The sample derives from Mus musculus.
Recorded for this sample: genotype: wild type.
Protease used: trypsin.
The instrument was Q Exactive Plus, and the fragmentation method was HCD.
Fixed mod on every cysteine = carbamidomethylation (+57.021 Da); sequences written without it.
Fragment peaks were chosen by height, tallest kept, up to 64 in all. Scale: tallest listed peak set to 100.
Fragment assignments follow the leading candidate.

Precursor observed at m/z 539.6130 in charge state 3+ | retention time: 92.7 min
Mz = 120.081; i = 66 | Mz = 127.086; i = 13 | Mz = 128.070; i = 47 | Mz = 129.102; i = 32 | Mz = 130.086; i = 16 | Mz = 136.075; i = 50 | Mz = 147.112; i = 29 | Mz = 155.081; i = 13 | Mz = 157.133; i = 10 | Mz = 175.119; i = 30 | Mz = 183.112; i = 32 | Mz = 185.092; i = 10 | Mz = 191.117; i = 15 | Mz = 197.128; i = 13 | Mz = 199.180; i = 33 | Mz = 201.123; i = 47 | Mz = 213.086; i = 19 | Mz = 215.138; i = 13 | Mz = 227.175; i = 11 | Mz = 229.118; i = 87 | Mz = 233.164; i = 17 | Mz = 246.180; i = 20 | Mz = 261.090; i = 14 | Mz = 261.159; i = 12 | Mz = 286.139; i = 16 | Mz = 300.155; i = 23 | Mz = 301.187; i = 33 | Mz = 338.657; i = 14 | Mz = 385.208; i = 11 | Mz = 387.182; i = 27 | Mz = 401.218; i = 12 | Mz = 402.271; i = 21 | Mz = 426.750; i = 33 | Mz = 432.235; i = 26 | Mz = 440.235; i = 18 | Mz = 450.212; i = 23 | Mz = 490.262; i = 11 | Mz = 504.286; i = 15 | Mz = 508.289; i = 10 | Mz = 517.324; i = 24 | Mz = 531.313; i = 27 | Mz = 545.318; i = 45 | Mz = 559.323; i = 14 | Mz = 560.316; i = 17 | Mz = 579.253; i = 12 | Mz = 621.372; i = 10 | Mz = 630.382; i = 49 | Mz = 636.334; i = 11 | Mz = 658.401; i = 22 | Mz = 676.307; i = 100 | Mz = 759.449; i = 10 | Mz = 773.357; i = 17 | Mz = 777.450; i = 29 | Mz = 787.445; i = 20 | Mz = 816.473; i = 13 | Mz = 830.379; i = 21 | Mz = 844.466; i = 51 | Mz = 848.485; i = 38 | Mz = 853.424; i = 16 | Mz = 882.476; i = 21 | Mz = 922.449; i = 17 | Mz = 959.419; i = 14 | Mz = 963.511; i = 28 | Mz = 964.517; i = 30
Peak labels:
* 175.119 = y1
* 450.212 = y4
* 579.253 = y5
* 676.307 = y6
* 338.657 = y6++
* 773.357 = y7
* 387.182 = y7++
* 830.379 = y8
* 959.419 = y9
* 432.235 = b3
* 545.318 = b4
* 658.401 = b5
* 787.445 = b6
* 844.466 = b7
* 517.324 = a4
* 759.449 = a6
* 816.473 = a7
* 300.155 = LEG internal
* 120.081 = imm F
Match: RFQILEGPPESMGR
Reliability: 0.99
PTMs: none | Precursor mass error: +1.9 ppm | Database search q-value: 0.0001 | Protein match: Rab GDP dissociation inhibitor alpha (Gdi1, P50396)